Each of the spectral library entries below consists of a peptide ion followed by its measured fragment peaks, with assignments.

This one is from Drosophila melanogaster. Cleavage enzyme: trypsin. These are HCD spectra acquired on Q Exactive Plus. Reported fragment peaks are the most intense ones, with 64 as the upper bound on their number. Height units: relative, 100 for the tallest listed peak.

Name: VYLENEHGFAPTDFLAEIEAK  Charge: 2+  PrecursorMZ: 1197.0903
[197.128,8%]
[201.087,7%] internal AE
[218.150,51%] y2
[235.144,12%] a2
[243.134,12%] internal LE
[263.139,25%] b2
[283.140,11%]
[314.171,12%] internal LAE
[329.182,27%] y3-H2O
[347.193,37%] y3
[357.177,7%] internal LEN
[376.223,9%] b3
[396.224,13%]
[460.277,46%] y4
[505.268,7%] b4
[509.310,8%]
[589.320,32%] y5
[645.322,7%] internal PTDFLA
[660.356,43%] y6
[731.326,6%] b6-NH3
[737.337,13%] b13(2+)
[748.352,17%] b6
[773.441,14%] y7
[774.367,12%]
[796.873,10%]
[810.871,19%] b14(2+)
[823.416,20%] y15(2+)
[845.406,7%]
[853.401,6%]
[857.414,23%] a7
[867.411,19%] b15(2+)
[885.410,46%] b7
[902.931,17%] b16(2+)
[920.510,35%] y8
[942.431,33%] b8
[944.956,23%] y17(2+)
[967.453,16%] b17(2+)
[1009.478,14%] y18(2+)
[1061.505,16%] a9
[1066.020,22%] y19(2+)
[1089.501,67%] b9
[1132.543,10%] a10
[1143.519,8%] b10-NH3
[1147.560,7%] y20(2+)
[1153.036,7%]
[1160.538,100%] b10
[1164.600,13%]
[1188.083,27%] prec-H2O(2+)
[1188.580,53%] prec-NH3(2+)
[1233.636,91%] y11
[1304.674,51%] y12
[1332.648,6%]
[1361.649,7%]
[1451.743,22%] y13
[1473.665,34%] b13
[1508.765,71%] y14
[1620.735,16%] b14
[1645.824,41%] y15
[1733.816,24%] b15
[1804.854,17%] b16
[1888.913,7%] y17
[1933.902,32%] b17
[2046.984,16%] b18
[2176.032,16%] b19
Certainty: 99%

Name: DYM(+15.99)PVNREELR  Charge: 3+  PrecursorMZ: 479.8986
[102.056,4%] Imm-E
[110.072,7%]
[120.081,5%]
[129.102,16%]
[130.086,6%]
[131.082,5%]
[136.076,14%] Imm-Y
[147.113,12%]
[159.077,11%]
[159.113,5%]
[169.134,8%]
[171.150,3%]
[175.119,10%] y1
[199.144,3%]
[204.134,9%]
[213.124,4%]
[230.081,5%]
[233.132,21%]
[234.145,7%]
[249.160,5%]
[251.103,32%] a2
[254.150,3%]
[258.145,13%]
[276.155,4%]
[279.098,6%] b2
[288.203,12%] y2
[347.229,3%]
[362.134,5%] b3-CH4SO
[365.868,4%]
[386.690,10%]
[410.217,6%]
[413.225,6%]
[426.134,6%] b3
[446.743,12%]
[458.566,8%] prec-CH4SO(3+)
[458.900,8%] prec-CH4SO(3+)+i
[461.263,3%]
[461.761,3%]
[483.230,6%]
[488.282,3%]
[498.268,5%] y8-NH3(2+)
[506.781,100%] y8(2+)
[507.800,10%]
[534.789,3%]
[542.267,7%]
[548.299,21%] y9-CH4SO(2+)
[571.831,6%]
[573.337,4%]
[580.298,31%] y9(2+)
[582.300,4%]
[603.310,12%]
[634.824,7%]
[651.319,3%]
[655.353,6%]
[666.823,14%]
[669.333,5%]
[684.382,7%] y5-H2O
[696.357,13%]
[702.378,17%]
[705.389,3%]
[725.359,5%] internal PVNREE
[772.374,5%]
[782.415,4%]
[801.445,6%]
Certainty: 98%

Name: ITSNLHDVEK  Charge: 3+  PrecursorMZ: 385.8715
[84.045,12%] Imm-E-H2O
[84.081,16%] Imm-K-NH3
[86.097,100%] Imm-L/I
[87.056,6%] Imm-N
[101.071,6%]
[102.055,2%] Imm-E
[110.072,9%] Imm-H
[113.071,3%]
[120.081,6%]
[129.102,19%] y1-H2O
[130.087,7%] y1-NH3
[136.076,3%]
[142.123,3%]
[143.118,2%]
[147.113,15%] y1
[158.093,3%]
[161.092,6%] internal TS-CO
[171.113,3%]
[172.072,3%]
[175.119,16%]
[185.165,3%]
[187.144,10%] a2
[189.087,4%] internal TS
[197.129,3%] b2-H2O
[200.103,3%]
[202.082,3%] internal SN
[215.139,4%] b2
[225.044,2%]
[225.098,3%] internal HD-CO
[226.082,4%]
[239.095,2%]
[243.108,2%]
[253.093,2%] internal HD
[258.145,2%] y2-H2O
[288.203,14%]
[294.145,5%]
[295.103,2%]
[303.130,3%] internal TSN
[339.166,5%]
[362.147,6%]
[363.511,4%]
[363.846,4%]
[367.070,2%]
[368.709,7%]
[375.224,4%] y3
[376.742,8%]
[377.222,47%]
[399.235,6%]
[416.262,12%]
[427.723,4%] y7(2+)
[445.251,2%]
[471.239,10%] y8(2+)
[490.251,3%] y4
[512.758,4%] y9-H2O(2+)
[521.762,17%] y9(2+)
[529.346,8%]
[529.384,3%]
[571.393,2%]
[627.311,9%] y5
[643.392,2%]
[654.358,2%]
[740.394,4%] y6
[854.442,5%] y7
[896.407,2%]
Certainty: 99%